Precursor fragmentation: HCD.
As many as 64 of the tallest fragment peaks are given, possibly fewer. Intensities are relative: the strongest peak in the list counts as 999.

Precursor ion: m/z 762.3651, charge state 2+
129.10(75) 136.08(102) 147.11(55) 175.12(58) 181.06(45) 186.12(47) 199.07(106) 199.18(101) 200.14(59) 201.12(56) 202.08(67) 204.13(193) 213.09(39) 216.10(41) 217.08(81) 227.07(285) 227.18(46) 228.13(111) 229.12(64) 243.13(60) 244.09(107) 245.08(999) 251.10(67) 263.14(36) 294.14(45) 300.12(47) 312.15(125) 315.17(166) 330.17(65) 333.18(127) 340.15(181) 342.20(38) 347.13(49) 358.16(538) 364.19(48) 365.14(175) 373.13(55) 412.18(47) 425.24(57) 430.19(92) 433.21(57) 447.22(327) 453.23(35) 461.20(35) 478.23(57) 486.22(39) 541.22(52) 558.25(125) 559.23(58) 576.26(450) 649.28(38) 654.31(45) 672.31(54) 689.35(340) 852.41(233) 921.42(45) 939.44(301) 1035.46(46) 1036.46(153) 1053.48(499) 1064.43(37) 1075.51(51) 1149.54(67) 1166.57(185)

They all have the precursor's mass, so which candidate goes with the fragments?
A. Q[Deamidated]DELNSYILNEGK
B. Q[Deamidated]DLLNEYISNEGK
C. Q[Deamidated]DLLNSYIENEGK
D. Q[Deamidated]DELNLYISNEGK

C.

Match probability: 99%
Peak assignments:
  245.08 b2
  358.16 b3
  1053.48 y9
  576.26 y5
  689.35 y6
  447.22 y4
  939.44 y8
  227.07 b2-H2O
  852.41 y7
  204.13 y2
  1166.57 y10
  340.15 b3-H2O
  365.14 internal NSY
  315.17 y3-H2O
  1036.46 y9-NH3
  333.18 y3
  558.25 y5-H2O
  228.13 internal LN
  244.09 internal EN
  136.08 immonium Y
  199.18 internal LL-CO
  430.19 y4-NH3
  217.08 a2
  129.10 y1-H2O
  251.10 internal SY
  1149.54 y10-NH3
  202.08 internal NS
  330.17 a3
  229.12 internal DL
  243.13 internal IE
  200.14 internal LN-CO
  559.23 y5-NH3
  478.23 internal LNSY
  201.12 internal DL-CO
  147.11 y1
  373.13 internal ENE
  672.31 b6
  347.13 internal NSY-H2O
  364.19 internal SYI
  186.12 y2-H2O
  227.18 internal LL
  654.31 b6-H2O
  216.10 internal EN-CO
  486.22 internal IENE
  342.20 internal DLL
  453.23 b4-H2O